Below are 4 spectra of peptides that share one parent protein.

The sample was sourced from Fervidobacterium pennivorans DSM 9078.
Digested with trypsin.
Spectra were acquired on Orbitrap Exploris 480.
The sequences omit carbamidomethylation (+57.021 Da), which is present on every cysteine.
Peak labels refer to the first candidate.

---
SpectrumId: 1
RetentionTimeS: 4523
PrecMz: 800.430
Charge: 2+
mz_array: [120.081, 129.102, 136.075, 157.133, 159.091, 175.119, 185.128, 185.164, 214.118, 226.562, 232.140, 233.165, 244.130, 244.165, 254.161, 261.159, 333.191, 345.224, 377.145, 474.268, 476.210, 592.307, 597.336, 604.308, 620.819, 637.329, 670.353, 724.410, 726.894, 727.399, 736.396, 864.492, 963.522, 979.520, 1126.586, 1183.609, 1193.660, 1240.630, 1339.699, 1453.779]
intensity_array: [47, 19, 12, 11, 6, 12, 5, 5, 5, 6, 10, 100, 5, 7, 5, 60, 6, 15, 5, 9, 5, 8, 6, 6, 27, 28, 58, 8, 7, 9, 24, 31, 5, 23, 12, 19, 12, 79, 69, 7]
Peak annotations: 175.119 y1 +R, 232.140 y2 +G, 345.224 y3 +I, 637.329 y5 +YE, 736.396 y6 +V, 864.492 y7 +K, 979.520 y8 +D, 1183.609 y10 +GF, 592.307 y10++, 1240.630 y11 +G, 620.819 y11++, 1339.699 y12 +V, 670.353 y12++, 726.894 y13++ +I, 261.159 b2 +FI, 474.268 b5 +VGG, 963.522 b9, 1126.586 b10 +Y, 233.165 a2, 214.118 int VGG, 244.130 int DK, 377.145 int GGFD, 120.081 imm F, 136.075 imm Y, 727.399 y13++ 13C
Leading candidate: FIVGGFDKVYEIGR - 0.99

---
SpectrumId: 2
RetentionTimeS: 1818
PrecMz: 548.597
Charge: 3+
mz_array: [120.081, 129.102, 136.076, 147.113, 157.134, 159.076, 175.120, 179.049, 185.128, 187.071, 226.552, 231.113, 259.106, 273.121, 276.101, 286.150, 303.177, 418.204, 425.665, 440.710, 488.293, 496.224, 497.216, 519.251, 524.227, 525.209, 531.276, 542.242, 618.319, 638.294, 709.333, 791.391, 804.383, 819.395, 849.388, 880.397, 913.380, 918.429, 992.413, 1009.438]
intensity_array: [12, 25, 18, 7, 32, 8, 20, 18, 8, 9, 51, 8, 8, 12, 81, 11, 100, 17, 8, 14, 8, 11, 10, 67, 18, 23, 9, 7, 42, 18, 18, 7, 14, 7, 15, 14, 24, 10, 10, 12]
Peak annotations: 175.120 y1 +R, 303.177 y2 +Q, 418.204 y3 +D, 519.251 y4 +T, 618.319 y5 +V, 804.383 y7 +GE, 918.429 y8 +N, 286.150 y2-NH3, 259.106 b2-NH3, 524.227 b4-H2O, 525.209 b4-NH3, 638.294 b5-NH3, 709.333 b6-NH3, 880.397 b8-NH3, 1009.438 b9-NH3, 157.134 int LA-CO, 159.076 int GE-CO, 185.128 int LA, 187.071 int GE, 120.081 imm F
Leading candidate: QFEHLANGEVTDQR - 0.99

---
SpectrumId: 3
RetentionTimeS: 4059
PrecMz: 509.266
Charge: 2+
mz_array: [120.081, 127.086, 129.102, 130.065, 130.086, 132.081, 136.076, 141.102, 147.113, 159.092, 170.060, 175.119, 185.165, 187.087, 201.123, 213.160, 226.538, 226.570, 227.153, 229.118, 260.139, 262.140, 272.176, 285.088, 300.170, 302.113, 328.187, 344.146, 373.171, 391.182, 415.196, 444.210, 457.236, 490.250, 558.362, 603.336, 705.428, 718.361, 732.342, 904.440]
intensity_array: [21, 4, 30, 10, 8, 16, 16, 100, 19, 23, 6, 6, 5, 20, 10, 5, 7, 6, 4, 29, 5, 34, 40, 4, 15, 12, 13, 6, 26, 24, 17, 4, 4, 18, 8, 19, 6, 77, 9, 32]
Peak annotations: 147.113 y1 +K, 262.140 y2 +D, 391.182 y3 +E, 490.250 y4 +V, 603.336 y5 +L, 718.361 y6 +D, 904.440 y7 +W, 300.170 b2 +LW, 415.196 b3 +D, 129.102 y1-H2O, 130.086 y1-NH3, 373.171 y3-H2O, 444.210 y7-NH3++, 272.176 a2, 185.165 int LV-CO, 201.123 int DL-CO, 213.160 int LV, 229.118 int DL, 302.113 int WD, 328.187 int DLV, 344.146 int VED, 159.092 imm W
Leading candidate: LWDLVEDK - 0.99

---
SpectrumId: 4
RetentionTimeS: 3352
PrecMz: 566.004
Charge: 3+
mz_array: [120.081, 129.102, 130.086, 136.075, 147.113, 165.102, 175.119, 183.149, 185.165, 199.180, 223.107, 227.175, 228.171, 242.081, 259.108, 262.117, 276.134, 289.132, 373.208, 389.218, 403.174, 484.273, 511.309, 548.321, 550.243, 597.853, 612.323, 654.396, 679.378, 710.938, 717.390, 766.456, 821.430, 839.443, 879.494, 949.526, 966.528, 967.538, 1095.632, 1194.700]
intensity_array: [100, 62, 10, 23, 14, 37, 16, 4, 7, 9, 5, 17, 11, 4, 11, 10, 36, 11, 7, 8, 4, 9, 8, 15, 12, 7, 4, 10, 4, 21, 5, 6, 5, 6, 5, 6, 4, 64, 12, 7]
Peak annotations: 147.113 y1 +K, 373.208 y3 +PE, 967.538 y8, 484.273 y8++, 1095.632 y9 +K, 548.321 y9++, 1194.700 y10 +V, 597.853 y10++, 654.396 y11++ +L, 276.134 b2 +FQ, 389.218 b3 +L, 129.102 y1-H2O, 130.086 y1-NH3, 949.526 y8-H2O, 259.108 b2-NH3, 199.180 int LL-CO, 227.175 int LL, 228.171 int VK, 120.081 imm F
Leading candidate: FQLLVKPLRPMPEK - 0.99

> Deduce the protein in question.
Lysine--tRNA ligase (lysS, H9UDF1).

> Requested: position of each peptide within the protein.
QFEHLANGEVTDQR (40-53), FQLLVKPLRPMPEK (127-140), FIVGGFDKVYEIGR (231-244), LWDLVEDK (356-363).

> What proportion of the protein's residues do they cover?
Coverage = 50/505 residues = 10%.